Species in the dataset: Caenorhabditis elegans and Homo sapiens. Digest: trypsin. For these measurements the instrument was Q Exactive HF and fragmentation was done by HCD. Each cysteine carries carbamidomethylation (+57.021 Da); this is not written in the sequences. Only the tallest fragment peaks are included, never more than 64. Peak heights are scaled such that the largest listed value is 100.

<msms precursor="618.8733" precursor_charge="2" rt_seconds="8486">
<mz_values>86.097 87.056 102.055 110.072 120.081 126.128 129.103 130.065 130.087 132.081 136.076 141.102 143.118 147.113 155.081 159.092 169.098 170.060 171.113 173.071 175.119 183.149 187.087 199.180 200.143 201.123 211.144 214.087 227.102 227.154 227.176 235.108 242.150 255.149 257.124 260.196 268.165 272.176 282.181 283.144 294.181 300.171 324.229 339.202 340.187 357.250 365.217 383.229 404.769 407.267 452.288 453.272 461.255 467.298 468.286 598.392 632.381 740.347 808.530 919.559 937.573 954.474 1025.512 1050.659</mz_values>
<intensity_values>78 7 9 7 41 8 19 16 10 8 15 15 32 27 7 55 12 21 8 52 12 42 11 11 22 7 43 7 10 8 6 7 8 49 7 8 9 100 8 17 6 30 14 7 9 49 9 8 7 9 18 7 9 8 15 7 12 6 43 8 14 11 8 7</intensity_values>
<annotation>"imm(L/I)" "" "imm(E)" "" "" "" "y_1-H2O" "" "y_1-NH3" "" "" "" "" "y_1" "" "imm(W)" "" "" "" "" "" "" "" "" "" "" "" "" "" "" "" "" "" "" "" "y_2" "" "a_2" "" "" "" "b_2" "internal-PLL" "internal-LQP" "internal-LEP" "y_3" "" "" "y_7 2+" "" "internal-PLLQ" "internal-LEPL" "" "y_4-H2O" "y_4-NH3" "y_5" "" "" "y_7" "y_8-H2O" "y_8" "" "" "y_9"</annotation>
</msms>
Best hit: WLEPLLQPIK
Match probability: 99%
Next best: none
Cleavages seen: 7 of 9
Protein match: Probable N-acetylgalactosaminyltransferase 8 (gly-8, O45293)
Location: 212-221
Precursor neutral mass: 1235.732 Da
Order not shown by the fragments: P4-L5, L6-Q7